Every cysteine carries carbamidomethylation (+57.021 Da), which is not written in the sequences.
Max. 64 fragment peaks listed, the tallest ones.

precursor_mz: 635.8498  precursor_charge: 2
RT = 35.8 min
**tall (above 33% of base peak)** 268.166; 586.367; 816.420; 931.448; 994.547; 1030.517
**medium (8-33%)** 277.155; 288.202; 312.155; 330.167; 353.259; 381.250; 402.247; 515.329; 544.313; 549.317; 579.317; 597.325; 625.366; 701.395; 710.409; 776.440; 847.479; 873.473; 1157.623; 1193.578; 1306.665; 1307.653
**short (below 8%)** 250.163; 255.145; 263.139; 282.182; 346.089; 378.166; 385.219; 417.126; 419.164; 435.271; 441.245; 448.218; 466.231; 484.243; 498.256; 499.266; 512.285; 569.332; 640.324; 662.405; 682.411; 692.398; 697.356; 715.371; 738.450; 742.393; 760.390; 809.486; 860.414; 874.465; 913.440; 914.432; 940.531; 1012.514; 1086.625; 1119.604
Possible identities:
#1 LYFANINFLR, 0.99
PTMs: none
Calculated monoisotopic mass: 1269.6870 Da
Error: -1.5 ppm
Explained intensity: 20%
Backbone bonds with an ion: 8 of 9
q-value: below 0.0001
Protein match: Alginate export domain-containing protein (MXAN_3830, Q1D5R1)
Species: Myxococcus xanthus
What each peak is: y8 at 994.547, b2 at 277.155, y7 at 847.479, y6 at 776.440, y2 at 288.202, y9 2+ at 579.317, y4 at 549.317, y9 at 1157.623, y5 at 662.405, y3 at 435.271

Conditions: Taxonomy: Myxococcus xanthus DK 1622. Sample conditions: strain: DK1622 background; material: cells. Protease for the digest: trypsin. Fragmentation: HCD; instrument: Orbitrap Exploris 480.